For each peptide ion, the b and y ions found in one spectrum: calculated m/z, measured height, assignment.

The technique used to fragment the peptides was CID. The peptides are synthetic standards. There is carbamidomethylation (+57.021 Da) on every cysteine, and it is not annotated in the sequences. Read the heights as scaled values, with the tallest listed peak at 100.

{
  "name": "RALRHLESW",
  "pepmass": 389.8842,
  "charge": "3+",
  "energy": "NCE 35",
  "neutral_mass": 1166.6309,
  "ms2": [[171.118, 1, "b3(2+)"], [205.097, 23, "y1"], [228.146, 1, "b2"], [249.169, 1, "b4(2+)"], [292.129, 31, "y2"], [317.698, 8, "b5(2+)"], [336.161, 1, "y5(2+)"], [341.230, 1, "b3"], [414.212, 1, "y6(2+)"], [421.172, 1, "y3"], [438.762, 91, "b7(2+)"], [470.754, 1, "y7(2+)"], [482.278, 100, "b8(2+)"], [497.331, 1, "b4"], [506.272, 1, "y8(2+)"], [534.256, 1, "y4"], [634.390, 1, "b5"], [671.315, 1, "y5"]]
}

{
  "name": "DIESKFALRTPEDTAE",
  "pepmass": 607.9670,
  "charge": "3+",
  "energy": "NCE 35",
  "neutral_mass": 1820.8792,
  "ms2": [[219.098, 1, "y2"], [229.118, 1, "b2"], [287.148, 1, "b5(2+)"], [320.145, 1, "y3"], [358.161, 1, "b3"], [360.682, 1, "b6(2+)"], [396.200, 1, "b7(2+)"], [435.172, 1, "y4"], [445.193, 1, "b4"], [530.793, 4, "b9(2+)"], [564.215, 1, "y5"], [573.288, 1, "b5"], [581.317, 3, "b10(2+)"], [625.307, 1, "y11(2+)"], [629.843, 1, "b11(2+)"], [661.268, 1, "y6"], [689.354, 1, "y12(2+)"], [694.364, 4, "b12(2+)"], [720.356, 1, "b6"], [732.870, 1, "y13(2+)"], [751.878, 4, "b13(2+)"], [762.315, 2, "y7"], [791.393, 1, "b7"], [797.391, 8, "y14(2+)"], [802.402, 22, "b14(2+)"], [837.920, 100, "b15(2+)"], [904.477, 1, "b8"], [918.416, 1, "y8"], [1031.500, 1, "y9"], [1060.579, 1, "b9"], [1102.537, 1, "y10"], [1161.626, 1, "b10"], [1249.606, 1, "y11"]]
}

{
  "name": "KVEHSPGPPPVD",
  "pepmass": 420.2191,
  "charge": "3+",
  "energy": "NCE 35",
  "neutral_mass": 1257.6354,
  "ms2": [[134.045, 10, "y1"], [179.110, 1, "b3(2+)"], [233.113, 1, "y2"], [291.156, 1, "b5(2+)"], [330.166, 1, "y3"], [339.682, 1, "b6(2+)"], [357.213, 1, "b3"], [368.193, 1, "b7(2+)"], [416.719, 1, "b8(2+)"], [427.219, 1, "y4"], [465.246, 11, "b9(2+)"], [494.272, 1, "b4"], [513.772, 10, "b10(2+)"], [524.271, 1, "y5"], [563.306, 100, "b11(2+)"], [565.777, 1, "y11(2+)"], [581.293, 1, "y6"], [581.304, 1, "b5"], [678.346, 1, "y7"], [678.357, 1, "b6"], [735.378, 1, "b7"], [832.431, 1, "b8"]]
}